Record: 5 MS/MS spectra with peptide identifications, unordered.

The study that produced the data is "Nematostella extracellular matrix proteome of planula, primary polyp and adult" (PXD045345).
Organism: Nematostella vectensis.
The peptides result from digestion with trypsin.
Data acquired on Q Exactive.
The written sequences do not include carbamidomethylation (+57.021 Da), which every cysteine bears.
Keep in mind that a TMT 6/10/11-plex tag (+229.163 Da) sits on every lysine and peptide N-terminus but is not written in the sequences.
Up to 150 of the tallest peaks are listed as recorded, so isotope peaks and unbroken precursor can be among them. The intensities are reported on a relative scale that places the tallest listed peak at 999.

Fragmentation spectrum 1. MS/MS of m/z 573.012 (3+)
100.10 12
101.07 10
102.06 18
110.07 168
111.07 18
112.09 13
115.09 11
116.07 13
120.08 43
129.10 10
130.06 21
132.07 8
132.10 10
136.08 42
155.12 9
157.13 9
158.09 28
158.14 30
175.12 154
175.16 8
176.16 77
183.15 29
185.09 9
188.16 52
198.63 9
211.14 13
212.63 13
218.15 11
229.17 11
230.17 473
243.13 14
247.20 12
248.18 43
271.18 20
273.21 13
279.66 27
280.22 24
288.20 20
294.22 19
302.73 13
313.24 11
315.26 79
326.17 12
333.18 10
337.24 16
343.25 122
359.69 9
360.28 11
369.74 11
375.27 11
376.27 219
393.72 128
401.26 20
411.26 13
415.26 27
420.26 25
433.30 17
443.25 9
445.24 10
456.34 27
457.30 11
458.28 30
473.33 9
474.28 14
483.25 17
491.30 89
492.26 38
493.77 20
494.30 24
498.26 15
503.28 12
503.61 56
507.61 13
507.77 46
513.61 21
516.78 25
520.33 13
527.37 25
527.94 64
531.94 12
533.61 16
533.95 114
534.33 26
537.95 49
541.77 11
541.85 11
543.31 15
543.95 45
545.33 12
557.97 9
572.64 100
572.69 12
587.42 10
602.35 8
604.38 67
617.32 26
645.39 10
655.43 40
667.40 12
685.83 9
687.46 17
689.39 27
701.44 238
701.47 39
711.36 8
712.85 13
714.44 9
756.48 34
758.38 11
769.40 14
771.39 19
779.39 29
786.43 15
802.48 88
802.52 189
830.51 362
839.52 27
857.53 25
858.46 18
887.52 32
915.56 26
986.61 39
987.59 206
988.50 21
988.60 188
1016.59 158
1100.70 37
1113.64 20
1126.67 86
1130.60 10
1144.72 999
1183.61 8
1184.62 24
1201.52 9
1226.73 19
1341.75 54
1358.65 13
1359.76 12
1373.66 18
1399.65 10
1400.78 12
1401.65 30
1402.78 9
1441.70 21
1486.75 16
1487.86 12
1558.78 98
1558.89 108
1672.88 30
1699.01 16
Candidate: KNEWPLDK
Conf.: near certain, 99%
Precursor neutral mass: 1716.014 Da
Stretches of unproven order: none
Ions assigned: whole tag at 230.17, b3 at 830.51, y4 at 701.44, y1 at 376.27, a3 at 802.52, a4 at 988.60, b4 at 1016.59, y2 at 491.30, y3 at 604.38, b7 at 1341.75, b2 at 701.47, y5 at 887.52, b5 at 1113.64, b6 at 1226.73, b1^2 at 294.22, imm E at 102.06, y2-17 at 474.28, int. PLD at 326.17, b1 at 587.42, y7 at 1130.60

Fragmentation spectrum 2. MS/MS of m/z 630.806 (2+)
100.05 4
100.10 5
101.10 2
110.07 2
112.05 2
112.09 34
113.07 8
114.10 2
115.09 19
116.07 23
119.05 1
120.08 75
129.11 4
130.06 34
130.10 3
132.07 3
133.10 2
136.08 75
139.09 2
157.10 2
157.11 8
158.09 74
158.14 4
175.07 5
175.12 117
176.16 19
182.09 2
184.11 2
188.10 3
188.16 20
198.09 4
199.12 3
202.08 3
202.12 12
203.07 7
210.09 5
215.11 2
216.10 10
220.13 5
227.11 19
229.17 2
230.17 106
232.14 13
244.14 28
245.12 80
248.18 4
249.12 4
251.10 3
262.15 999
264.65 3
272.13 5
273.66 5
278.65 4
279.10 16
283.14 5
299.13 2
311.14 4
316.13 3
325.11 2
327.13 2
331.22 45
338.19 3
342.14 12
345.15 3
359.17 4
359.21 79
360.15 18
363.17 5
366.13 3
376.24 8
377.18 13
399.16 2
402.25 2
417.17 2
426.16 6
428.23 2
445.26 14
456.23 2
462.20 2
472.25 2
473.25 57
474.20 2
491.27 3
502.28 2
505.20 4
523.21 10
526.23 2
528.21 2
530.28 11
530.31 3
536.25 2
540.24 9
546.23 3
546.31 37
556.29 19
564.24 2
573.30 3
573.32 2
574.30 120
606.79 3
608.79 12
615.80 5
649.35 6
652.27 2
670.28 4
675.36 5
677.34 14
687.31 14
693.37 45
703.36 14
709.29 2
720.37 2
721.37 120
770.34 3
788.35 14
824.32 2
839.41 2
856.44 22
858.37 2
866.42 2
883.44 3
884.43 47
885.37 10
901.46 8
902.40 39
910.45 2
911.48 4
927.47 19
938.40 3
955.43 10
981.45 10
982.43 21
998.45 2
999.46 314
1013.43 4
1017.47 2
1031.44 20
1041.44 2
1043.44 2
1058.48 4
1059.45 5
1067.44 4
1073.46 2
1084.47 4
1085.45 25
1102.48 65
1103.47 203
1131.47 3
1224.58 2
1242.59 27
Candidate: ENTFYDSR
Conf.: near certain, 99%
Precursor neutral mass: 1259.597 Da
Stretches of unproven order: none
Ions assigned: y2 at 262.15, b6 at 999.46, b3 at 574.30, b4 at 721.37, y1 at 175.12, whole tag at 230.17, y2-17 at 245.12, b1 at 359.21, imm F at 120.08, imm Y at 136.08, y1-17 at 158.09, b2 at 473.25, b5 at 884.43, a4 at 693.37, a1 at 331.22, y7 at 902.40, a3 at 546.31, imm R-17 at 112.09, y2-18 at 244.14, a5 at 856.44, b6-17 at 982.43, b3-18 at 556.29, y3-17 at 360.15, int. YD at 279.10, b4-18 at 703.36, a2 at 445.26, y5 at 687.31, y6 at 788.35, y3 at 377.18, b6-18 at 981.45, y7-17 at 885.37, y4-17 at 523.21, int. NT at 216.10, y4 at 540.24, y1-18 at 157.11, int. DS at 203.07, int. FYD at 426.16, int. NTF at 363.17, int. FY-28 at 283.14, int. DS-28 at 175.07, y3-18 at 359.17, int. NT-18 at 198.09, y5-17 at 670.28, int. FY at 311.14, imm R at 129.11, int. TF at 249.12, int. NT-28 at 188.10, int. NTF-18 at 345.15, int. YDS at 366.13, int. YD-28 at 251.10, y6-18 at 770.34, b2-17 at 456.23, b5-18 at 866.42, int. NTFY at 526.23

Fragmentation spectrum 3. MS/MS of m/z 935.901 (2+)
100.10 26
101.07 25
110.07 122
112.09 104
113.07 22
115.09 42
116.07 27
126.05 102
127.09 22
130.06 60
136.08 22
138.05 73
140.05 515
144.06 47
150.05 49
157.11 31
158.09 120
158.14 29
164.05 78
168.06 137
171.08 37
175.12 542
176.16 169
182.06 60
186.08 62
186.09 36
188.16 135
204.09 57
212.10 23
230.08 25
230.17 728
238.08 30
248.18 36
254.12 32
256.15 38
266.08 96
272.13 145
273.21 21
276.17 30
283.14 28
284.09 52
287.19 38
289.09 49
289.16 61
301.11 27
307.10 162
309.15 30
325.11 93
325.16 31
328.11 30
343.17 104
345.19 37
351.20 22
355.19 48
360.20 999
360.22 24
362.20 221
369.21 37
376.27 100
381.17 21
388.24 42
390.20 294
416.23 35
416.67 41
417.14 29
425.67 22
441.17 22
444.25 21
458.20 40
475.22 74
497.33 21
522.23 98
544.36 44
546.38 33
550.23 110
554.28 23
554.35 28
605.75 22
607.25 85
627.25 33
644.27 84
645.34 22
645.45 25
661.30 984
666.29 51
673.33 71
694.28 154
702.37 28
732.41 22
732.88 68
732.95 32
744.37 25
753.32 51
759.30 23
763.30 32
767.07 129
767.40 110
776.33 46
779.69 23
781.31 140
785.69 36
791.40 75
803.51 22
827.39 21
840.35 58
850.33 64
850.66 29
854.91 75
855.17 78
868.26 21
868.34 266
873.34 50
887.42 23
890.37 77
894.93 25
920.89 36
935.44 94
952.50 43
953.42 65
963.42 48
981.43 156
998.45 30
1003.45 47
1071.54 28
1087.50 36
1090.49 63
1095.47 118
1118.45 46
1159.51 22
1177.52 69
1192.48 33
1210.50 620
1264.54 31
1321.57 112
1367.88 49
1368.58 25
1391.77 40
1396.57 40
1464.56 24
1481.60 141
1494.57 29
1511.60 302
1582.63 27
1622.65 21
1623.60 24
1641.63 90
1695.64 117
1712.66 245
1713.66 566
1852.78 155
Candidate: CCGSSSINDWDANR
Conf.: near certain, 99%
Precursor neutral mass: 1869.787 Da
Stretches of unproven order: none
Ions assigned: y3 at 360.20, y5 at 661.30, whole tag at 230.17, b9 at 1210.50, y1 at 175.12, b11 at 1511.60, b1 at 390.20, b6 at 868.34, a1 at 362.20, b7 at 981.43, b4 at 694.28, y2-17 at 272.13, y13 at 1481.60, b5 at 781.31, y1-17 at 158.09, b8 at 1095.47, y12 at 1321.57, b2 at 550.23, y3-17 at 343.17, imm R-17 at 112.09, a2 at 522.23, b3 at 607.25, y5-17 at 644.27, y7 at 890.37, y4 at 475.22, y10 at 1177.52, b6-18 at 850.33, y9 at 1090.49, y2 at 289.16, a6 at 840.35, a5 at 753.32, a4 at 666.29, y7-17 at 873.34, b7-18 at 963.42, y8 at 1003.45, y6 at 776.33, b10 at 1396.57, y4-17 at 458.20, int. AN at 186.09, b9-18 at 1192.48, b5-18 at 763.30, y11 at 1264.54, y1-18 at 157.11, b11-17 at 1494.57, int. DWD at 417.14, b12 at 1582.63, int. DAN at 301.11, int. ND at 230.08, a10 at 1368.58, y13-17 at 1464.56, y6-17 at 759.30, y10-18 at 1159.51

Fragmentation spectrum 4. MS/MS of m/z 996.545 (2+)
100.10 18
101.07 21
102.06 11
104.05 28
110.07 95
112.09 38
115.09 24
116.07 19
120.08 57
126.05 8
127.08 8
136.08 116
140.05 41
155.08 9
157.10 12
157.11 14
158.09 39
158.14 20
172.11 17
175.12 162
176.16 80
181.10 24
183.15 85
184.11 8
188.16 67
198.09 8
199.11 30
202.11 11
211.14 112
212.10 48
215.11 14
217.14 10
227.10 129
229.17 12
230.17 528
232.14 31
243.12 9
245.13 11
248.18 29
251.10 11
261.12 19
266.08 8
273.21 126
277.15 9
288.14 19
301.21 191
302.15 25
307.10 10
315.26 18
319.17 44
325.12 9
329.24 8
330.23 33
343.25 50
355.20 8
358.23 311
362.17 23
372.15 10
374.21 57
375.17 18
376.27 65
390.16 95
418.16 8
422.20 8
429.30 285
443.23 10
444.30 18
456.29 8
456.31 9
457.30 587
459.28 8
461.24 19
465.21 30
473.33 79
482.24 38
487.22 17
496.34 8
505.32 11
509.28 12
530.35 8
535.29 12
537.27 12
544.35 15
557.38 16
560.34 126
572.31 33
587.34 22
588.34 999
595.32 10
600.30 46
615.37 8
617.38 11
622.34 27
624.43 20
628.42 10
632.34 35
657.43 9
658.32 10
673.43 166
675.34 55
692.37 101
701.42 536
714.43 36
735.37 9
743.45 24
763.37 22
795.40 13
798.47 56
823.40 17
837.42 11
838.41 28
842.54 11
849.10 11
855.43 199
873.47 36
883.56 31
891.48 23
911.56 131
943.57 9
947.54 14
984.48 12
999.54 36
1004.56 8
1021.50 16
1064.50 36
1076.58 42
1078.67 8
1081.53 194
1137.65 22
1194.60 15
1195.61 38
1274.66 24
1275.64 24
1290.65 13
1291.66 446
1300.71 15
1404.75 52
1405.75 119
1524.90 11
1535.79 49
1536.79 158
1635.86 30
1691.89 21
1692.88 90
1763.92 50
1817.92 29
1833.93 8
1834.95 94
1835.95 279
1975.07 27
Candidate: AGVMIPIPEYPLYSGR
Conf.: near certain, 99%
Precursor neutral mass: 1991.075 Da
Stretches of unproven order: none
Ions assigned: b4 at 588.34, b3 at 457.30, b5 at 701.42, whole tag at 230.17, y11 at 1291.66, b2 at 358.23, a3 at 429.30, y7 at 855.43, y9 at 1081.53, b1 at 301.21, a5 at 673.43, y1 at 175.12, b7 at 911.56, int. PE at 227.10, a4 at 560.34, a1 at 273.21, imm Y at 136.08, int. IP at 211.14, y6 at 692.37, int. PEY at 390.16, int. IP-28 at 183.15, int. YPL at 374.21, b6 at 798.47, y6-17 at 675.34, y12 at 1404.75, y13 at 1535.79, int. PIPEY at 600.30, y3 at 319.17, y1-17 at 158.09, y4 at 482.24, imm R-17 at 112.09, y9-17 at 1064.50, a2 at 330.23, a7 at 883.56, y2 at 232.14, y4-17 at 465.21, int. PE-28 at 199.11, imm M at 104.05, y7-17 at 838.41, y3-17 at 302.15, int. PEYPLY at 763.37, b9 at 1137.65, y15 at 1691.89, int. PLYS at 461.24, int. GVM at 288.14, int. YP at 261.12, int. PEYP at 487.22, b10 at 1300.71, y10 at 1194.60, y1-18 at 157.11, y2-17 at 215.11, int. GV at 157.10, y8 at 984.48, int. YS at 251.10, imm E at 102.06, int. MI at 245.13, y7-18 at 837.42, int. MI-28 at 217.14, y5 at 595.32, int. PEY-18 at 372.15, int. LY at 277.15

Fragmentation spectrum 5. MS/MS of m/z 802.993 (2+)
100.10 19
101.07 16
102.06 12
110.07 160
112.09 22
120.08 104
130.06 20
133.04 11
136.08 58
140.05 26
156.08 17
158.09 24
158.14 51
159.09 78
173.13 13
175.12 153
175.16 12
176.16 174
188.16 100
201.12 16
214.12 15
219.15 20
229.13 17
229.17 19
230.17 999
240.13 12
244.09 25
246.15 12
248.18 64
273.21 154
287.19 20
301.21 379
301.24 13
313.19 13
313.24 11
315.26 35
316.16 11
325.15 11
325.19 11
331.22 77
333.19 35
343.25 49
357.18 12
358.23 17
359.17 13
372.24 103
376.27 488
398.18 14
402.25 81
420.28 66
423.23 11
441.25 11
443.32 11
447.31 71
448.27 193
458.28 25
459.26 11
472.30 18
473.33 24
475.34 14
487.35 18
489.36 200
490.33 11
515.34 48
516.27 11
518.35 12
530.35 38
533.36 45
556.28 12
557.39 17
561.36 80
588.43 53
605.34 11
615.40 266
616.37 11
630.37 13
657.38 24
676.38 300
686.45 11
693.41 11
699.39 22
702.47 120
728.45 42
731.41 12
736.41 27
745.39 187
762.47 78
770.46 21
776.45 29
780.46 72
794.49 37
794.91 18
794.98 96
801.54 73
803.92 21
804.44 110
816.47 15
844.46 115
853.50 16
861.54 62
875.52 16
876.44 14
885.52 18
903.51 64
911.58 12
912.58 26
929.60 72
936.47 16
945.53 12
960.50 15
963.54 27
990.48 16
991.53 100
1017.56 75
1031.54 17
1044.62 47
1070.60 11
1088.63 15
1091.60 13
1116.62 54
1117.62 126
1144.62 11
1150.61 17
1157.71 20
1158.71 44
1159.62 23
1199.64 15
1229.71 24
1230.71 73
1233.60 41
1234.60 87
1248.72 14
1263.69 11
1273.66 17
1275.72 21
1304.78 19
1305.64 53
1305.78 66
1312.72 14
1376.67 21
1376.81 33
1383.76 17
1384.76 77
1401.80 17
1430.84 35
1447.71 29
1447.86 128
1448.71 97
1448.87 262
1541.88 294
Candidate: AFIDQVNVIK
Conf.: near certain, 99%
Precursor neutral mass: 1603.971 Da
Stretches of unproven order: Q5-V6
Ions assigned: whole tag at 230.17, y1 at 376.27, b1 at 301.21, b4 at 676.38, y2 at 489.36, b2 at 448.27, a1 at 273.21, y4 at 702.47, imm F at 120.08, b3 at 561.36, b7 at 1017.56, y6 at 929.60, a2 at 420.28, b6 at 903.51, b8 at 1116.62, y3 at 588.43, y7 at 1044.62, a3 at 533.36, b9 at 1229.71, y8 at 1157.71, y9 at 1304.78, imm Q at 101.07, a8 at 1088.63, int. VNV at 313.19, int. IDQ at 357.18, int. QVNV at 441.25